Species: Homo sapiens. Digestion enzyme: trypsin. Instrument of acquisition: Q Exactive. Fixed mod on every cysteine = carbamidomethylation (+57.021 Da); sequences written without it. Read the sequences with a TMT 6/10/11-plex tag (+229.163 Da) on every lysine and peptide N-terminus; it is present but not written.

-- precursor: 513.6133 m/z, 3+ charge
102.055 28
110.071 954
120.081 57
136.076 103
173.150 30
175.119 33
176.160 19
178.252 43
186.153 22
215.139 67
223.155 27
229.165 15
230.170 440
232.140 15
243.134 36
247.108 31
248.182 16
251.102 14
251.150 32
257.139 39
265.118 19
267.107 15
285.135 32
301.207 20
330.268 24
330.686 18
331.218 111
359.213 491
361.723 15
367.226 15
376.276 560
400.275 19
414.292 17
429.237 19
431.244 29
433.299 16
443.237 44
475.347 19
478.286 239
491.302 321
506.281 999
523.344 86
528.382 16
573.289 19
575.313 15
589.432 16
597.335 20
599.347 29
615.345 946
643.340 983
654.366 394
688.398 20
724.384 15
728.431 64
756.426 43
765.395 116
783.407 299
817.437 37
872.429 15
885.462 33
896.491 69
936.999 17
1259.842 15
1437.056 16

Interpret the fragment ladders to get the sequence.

The neutral mass is 1537.818 Da for the 3+ precursor at m/z 513.6133.

Here is the y series, read from the C-terminus and starting from water plus a proton (19.018):
y1 376.276: +357.258 = K(+229.16)
y2 491.302: +115.026 = D
y3 654.366: +163.064 = Y
y4 783.407: +129.041 = E
y5 896.491: +113.084 = L/I
From the last y ion up to MH+: 642.33 = a stretch of undetermined residues

b series read N-terminus first; origin at a proton (1.007):
b1 359.213: +358.206 = E with the terminal +229.16
b2 506.281: +147.068 = F
b3 643.340: +137.059 = H
b4 756.426: +113.086 = L/I
b5 885.462: +129.036 = E
Remaining mass between the last b ion and MH+ - H2O: 635.35 = a stretch of undetermined residues

matched_peptide = EFHLEYDK; calculated_mass = 1537.818 Da. Telling L from I takes more than these masses.

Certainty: confident
What each peak is: 506.281 (b2), 643.340 (b3), 110.071 (imm(H)), 615.345 (a3), 376.276 (y1), 359.213 (b1), 230.170 (tag ion), 654.366 (y3), 491.302 (y2), 783.407 (y4), 478.286 (a2), 765.395 (y4-H2O), 331.218 (a1), 136.076 (imm(Y)), 896.491 (y5), 215.139 (internal-LE-CO), 728.431 (a4), 120.081 (imm(F)), 443.237 (b5++), 756.426 (b4), 257.139 (internal-FH-CO), 243.134 (internal-LE), 885.462 (b5), 285.135 (internal-FH), 251.150 (internal-HL), 102.055 (imm(E)), 223.155 (internal-HL-CO)